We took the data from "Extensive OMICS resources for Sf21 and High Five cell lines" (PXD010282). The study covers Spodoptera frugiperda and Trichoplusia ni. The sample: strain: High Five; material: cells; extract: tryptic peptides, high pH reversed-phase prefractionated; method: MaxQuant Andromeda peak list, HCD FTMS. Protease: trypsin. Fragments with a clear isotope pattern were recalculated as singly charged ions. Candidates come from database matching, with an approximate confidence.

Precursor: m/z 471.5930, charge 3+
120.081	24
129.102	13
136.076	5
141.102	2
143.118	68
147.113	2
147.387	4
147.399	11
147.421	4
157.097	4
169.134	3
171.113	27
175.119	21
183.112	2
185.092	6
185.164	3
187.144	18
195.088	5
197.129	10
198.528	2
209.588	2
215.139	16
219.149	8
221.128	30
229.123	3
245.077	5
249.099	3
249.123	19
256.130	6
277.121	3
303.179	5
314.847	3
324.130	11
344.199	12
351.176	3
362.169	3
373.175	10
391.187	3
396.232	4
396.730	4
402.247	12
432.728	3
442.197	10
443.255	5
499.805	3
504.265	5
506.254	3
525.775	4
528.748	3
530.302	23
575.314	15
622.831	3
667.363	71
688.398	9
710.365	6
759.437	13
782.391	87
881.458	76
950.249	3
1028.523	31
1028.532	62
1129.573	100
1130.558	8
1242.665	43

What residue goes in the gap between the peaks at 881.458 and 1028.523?
The step is 147.065; phenylalanine (F) has residue mass 147.068 and matches it.

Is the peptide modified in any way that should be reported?
Nope.

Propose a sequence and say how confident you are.
AVITFVDHQVQR
Estimated probability: 0.99

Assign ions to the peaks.
y1 = 175.119, y2 = 303.179, y3 = 402.247, y4 = 530.302, y5 = 667.363, y6 = 782.391, y7 = 881.458, y8 = 1028.523, y9 = 1129.573, y10 = 1242.665, b2 = 171.113, y7-NH3++ = 432.728, y8-NH3++ = 506.254, a2 = 143.118, internal IT-CO = 187.144, internal IT-H2O = 197.129, internal IT = 215.139, internal TF-CO = 221.128, internal TF = 249.123, internal FVD = 362.169, F immonium = 120.081

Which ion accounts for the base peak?
For m/z 1129.573, the assignment is y9: the last 9 residues (TFVDHQVQR), charge 1+.